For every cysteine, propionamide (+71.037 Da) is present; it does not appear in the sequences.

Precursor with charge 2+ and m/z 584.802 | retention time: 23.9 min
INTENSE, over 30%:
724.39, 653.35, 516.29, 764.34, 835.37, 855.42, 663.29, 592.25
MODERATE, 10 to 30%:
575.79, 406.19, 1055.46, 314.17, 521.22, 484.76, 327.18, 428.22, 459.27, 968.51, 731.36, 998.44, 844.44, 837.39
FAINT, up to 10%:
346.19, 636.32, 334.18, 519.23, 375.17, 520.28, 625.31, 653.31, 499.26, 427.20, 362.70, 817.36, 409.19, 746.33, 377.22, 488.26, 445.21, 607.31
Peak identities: 724.39 [y7], 653.35 [y6], 516.29 [y5], 855.42 [y8], 575.79 [precursor-H2O++], 314.17 [b3], 484.76 [y9++], 327.18 [y6++], 428.22 [y8++], 459.27 [y4], 968.51 [y9], 346.19 [y3], 636.32 [y6-NH3], 520.28 [y10++], 625.31 [a6], 653.31 [b6], 499.26 [y5-NH3], 427.20 [b4-H2O], 362.70 [y7++], 445.21 [b4]
Shortlist:
1. EALMAHGLGNR | very high, 99%
Modifications: none
Calculated mass: 1167.5819 Da
Intensity explained: 57%
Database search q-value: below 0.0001
Source protein: Delta-aminolevulinic acid dehydratase (ALAD, P13716)
Position in protein: 180-190

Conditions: Sample: Homo sapiens. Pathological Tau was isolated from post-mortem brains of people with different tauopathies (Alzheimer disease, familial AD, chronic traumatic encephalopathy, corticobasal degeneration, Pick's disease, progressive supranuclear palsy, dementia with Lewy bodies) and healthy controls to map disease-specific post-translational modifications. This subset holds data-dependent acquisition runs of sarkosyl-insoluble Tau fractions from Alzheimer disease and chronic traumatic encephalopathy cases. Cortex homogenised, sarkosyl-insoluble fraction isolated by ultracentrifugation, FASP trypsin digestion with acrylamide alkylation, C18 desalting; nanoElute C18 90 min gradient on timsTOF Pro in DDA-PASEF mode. Sample details: material: cerebral cortex; clinical group: Alzheimer disease; extract: sarkosyl-insoluble fraction. Proteins were digested with trypsin. Acquired on timsTOF Pro.